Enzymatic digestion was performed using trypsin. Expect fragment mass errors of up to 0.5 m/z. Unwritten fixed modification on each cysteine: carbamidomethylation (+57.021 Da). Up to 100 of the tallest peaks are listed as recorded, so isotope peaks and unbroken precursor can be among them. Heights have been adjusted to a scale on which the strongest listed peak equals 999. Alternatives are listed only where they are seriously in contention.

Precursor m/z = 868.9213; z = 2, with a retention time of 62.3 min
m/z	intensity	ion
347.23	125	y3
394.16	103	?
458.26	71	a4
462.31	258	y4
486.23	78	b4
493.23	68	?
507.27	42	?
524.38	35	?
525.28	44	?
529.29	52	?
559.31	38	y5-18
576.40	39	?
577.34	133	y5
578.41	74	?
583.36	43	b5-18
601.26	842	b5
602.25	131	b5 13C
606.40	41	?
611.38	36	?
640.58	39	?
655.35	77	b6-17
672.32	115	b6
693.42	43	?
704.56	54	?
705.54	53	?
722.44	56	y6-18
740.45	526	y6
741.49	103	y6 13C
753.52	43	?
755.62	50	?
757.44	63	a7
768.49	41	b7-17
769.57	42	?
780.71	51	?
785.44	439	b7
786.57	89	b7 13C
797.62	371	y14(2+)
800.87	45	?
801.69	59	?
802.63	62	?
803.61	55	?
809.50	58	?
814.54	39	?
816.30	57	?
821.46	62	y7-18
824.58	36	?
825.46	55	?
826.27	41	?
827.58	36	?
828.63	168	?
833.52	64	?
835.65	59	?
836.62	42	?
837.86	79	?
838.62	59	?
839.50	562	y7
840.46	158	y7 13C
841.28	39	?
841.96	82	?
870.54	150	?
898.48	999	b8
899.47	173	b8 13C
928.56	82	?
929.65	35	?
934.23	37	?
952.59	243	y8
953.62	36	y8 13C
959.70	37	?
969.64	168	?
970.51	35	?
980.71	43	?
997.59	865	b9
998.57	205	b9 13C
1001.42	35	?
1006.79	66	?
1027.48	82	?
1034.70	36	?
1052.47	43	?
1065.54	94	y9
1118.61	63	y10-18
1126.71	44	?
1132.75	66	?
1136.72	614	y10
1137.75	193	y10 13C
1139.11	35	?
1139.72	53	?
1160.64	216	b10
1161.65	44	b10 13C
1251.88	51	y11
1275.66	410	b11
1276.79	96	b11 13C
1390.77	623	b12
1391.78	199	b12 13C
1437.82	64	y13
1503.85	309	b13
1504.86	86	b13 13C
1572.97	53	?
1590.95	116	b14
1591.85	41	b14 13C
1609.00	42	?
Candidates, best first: {"(fo)-DRGEDALIVYDDLSK": "strong"}
Modifications: formylation on the N-terminus; Molecular formula: C74H117N19O29; Bond coverage: 13 of 14; Measured neutral mass: 1735.828 Da; Order not shown by the fragments: G3-E4